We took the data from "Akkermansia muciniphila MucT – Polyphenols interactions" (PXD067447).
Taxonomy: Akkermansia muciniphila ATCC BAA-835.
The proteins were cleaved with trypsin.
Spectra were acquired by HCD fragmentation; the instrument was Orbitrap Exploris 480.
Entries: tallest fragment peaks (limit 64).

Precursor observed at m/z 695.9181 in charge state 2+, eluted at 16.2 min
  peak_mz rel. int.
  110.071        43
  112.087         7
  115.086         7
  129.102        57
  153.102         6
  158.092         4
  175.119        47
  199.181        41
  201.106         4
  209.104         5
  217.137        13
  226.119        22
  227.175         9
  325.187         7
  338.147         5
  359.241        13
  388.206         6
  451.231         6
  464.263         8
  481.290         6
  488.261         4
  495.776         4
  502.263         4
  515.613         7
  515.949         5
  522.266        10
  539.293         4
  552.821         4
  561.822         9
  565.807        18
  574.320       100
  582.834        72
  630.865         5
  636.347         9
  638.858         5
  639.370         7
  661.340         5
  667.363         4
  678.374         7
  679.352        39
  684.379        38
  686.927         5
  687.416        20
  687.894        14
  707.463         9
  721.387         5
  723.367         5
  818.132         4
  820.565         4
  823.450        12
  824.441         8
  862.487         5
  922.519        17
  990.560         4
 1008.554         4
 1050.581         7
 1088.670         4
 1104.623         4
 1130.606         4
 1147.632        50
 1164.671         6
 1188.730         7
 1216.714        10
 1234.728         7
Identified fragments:
112.087 Imm-R-NH3
158.092 y1-NH3
175.119 y1
199.181 a2
226.119 int(PQ)
227.175 b2
325.187 int(PQV)
481.290 int(PQVR)
488.261 y4
574.320 y10-NH3^2+
582.834 y10^2+
630.865 y11-NH3^2+
639.370 y11^2+
667.363 y6-NH3
684.379 y6
687.416 precursor-NH3^2+
707.463 b6
823.450 y7-NH3
922.519 y8-NH3
1050.581 y9-NH3
1088.670 b10
1147.632 y10-NH3
1164.671 y10
1216.714 b11
Peptide matches:
1) LIPQVRPVANQR (prob. 99%)
Calculated monoisotopic mass: 1389.8205 Da; Intensity explained: 57%; Backbone bonds with an ion: 6 of 11; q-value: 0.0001; Organism: Akkermansia muciniphila; Stretches of unproven order: P3-R6, P7-V8, A9-N10